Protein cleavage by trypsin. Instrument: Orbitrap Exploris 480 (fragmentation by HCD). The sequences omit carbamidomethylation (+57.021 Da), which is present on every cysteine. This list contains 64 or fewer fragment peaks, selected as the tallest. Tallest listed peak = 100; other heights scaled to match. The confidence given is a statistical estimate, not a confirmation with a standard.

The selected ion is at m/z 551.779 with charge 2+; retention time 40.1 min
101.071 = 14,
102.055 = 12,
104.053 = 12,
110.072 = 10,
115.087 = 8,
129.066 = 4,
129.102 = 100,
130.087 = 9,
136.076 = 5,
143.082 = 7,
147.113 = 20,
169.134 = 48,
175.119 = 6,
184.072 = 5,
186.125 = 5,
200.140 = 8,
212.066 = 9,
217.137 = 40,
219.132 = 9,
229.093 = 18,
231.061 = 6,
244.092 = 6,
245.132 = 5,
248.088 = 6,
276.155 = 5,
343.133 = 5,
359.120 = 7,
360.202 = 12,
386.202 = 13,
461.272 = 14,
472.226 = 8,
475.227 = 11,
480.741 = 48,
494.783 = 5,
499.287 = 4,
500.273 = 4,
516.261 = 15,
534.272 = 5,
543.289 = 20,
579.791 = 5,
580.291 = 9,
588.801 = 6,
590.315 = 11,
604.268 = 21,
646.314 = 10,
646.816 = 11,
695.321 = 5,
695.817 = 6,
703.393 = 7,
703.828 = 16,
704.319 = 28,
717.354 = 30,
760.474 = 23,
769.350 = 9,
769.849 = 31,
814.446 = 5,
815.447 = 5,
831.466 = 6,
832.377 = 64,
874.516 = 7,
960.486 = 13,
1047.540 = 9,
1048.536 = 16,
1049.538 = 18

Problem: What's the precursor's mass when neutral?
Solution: In daltons, 1101.543, from (m/z − 1.00728) × 2.

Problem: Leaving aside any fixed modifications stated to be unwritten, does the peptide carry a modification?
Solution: No.

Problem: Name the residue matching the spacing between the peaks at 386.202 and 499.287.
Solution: Here the gap is 113.085, a match for leucine or isoleucine (L/I) with its residue mass of 113.084.

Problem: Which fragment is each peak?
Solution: 175.119 [y1 +R], 360.202 [y3 +AN], 475.227 [y4 +D], 604.268 [y5 +E], 717.354 [y6 +L], 832.377 [y7 +D], 960.486 [y8 +K], 480.741 [y8++], 516.261 [y9++ +A], 143.082 [b2 +AA], 386.202 [b4 +KD], 499.287 [b5 +L], 472.226 [y8-NH3++], 115.087 [a2], 102.055 [immonium E]

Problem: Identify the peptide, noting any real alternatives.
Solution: AAKDLEDANR
Est. probability: 99%

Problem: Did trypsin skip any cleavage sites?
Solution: Total missed: 1 (after K3).

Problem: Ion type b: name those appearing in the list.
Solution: b2, b4 and b5.